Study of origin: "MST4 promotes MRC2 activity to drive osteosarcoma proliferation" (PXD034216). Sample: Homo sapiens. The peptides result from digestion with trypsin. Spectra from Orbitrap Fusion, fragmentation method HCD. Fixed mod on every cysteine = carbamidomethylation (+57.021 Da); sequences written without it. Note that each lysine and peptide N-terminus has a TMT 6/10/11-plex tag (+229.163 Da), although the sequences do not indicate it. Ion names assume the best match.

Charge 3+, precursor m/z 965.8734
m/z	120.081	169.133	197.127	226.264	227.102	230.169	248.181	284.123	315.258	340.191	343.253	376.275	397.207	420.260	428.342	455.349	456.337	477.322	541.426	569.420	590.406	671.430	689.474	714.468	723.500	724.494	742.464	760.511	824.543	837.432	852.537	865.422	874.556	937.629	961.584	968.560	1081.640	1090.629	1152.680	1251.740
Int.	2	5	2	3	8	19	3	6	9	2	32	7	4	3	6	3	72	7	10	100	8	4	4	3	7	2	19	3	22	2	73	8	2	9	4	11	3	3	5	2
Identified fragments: b2+ at 456.337, b1+ at 343.253, b6+ at 742.464, cleaved tag at 230.169, b8+ at 968.560, a1+ at 315.258, internal-PE at 227.102, y3+ at 590.406, y2+ at 477.322, y1+ at 376.275, a2+ at 428.342, b10+ at 1152.680, internal-PV-CO at 169.133, b5+ at 671.430, y7+ at 961.584, y4+ at 689.474, b9+ at 1081.640, y5+ at 760.511, a6+ at 714.468, y8+ at 1090.629, internal-PV at 197.127, y6+ at 874.556, b11+ at 1251.740
Call: IITGGAPELAVEGN[Deamidated]GPVESNAVLTK (0.90)
PTMs: deamidation on N14 | Theoretical neutral mass: 2894.6006 Da | Explained intensity: 48% | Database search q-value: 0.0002 | Taxon: Homo sapiens | Precursor neutral mass: 2894.598 Da | Residues the ladder does not order: T3-G5, P7-E8, E12-V17